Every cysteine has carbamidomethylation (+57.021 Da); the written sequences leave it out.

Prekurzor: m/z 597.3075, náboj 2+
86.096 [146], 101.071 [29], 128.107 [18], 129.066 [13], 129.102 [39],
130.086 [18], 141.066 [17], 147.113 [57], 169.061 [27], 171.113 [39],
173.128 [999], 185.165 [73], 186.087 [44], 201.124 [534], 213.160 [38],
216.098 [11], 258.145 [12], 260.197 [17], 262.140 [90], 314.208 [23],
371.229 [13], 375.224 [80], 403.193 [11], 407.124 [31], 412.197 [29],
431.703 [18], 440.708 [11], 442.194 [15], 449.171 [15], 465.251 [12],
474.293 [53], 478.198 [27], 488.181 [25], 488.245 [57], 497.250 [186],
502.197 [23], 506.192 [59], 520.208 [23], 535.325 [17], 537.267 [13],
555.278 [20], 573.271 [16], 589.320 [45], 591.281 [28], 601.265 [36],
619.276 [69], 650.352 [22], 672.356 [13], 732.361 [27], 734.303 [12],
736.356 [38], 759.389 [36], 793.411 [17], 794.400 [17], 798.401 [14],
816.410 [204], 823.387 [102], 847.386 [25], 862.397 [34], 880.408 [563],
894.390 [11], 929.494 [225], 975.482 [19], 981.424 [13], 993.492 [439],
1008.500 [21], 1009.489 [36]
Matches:
1. TVIGSM(+15.99)DVIDK (near certain, 99%)
Mods: oxidation on M6
Elemental formula: C50H88N12O19S
Precursor error: -0.4 ppm
Bonds covered: 9 of 10
Stretches of unproven order: T1-V2
Peak identities:
mz,ion
147.113,y1 +K
262.140,y2 +D
375.224,y3 +I
474.293,y4 +V
589.320,y5 +D
736.356,y6 +M(+15.99)
823.387,y7 +S
412.197,y7++
880.408,y8 +G
440.708,y8++
993.492,y9 +I
497.250,y9++
201.124,b2 +TV
314.208,b3 +I
371.229,b4 +G
129.102,y1-H2O
130.086,y1-NH3
672.356,y6-CH4SO
759.389,y7-CH4SO
403.193,y7-H2O++
816.410,y8-CH4SO
862.397,y8-H2O
431.703,y8-H2O++
929.494,y9-CH4SO
975.482,y9-H2O
465.251,y9-CH4SO++
488.245,y9-H2O++
173.128,a2
171.113,internal IG
185.165,internal VI-CO
213.160,internal VI
258.145,internal IGS
407.124,internal GSM(+15.99)D
449.171,internal SM(+15.99)DV
86.096,imm L/I

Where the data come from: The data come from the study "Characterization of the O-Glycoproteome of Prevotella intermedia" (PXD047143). The origin of the sample is Prevotella intermedia ATCC 25611 = DSM 20706. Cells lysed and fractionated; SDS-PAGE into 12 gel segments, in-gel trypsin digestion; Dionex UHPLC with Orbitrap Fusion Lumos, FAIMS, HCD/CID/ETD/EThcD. Experimental condition: strain: ATCC 25611. Protein digestion was performed with trypsin. Which instrument? Orbitrap Fusion Lumos.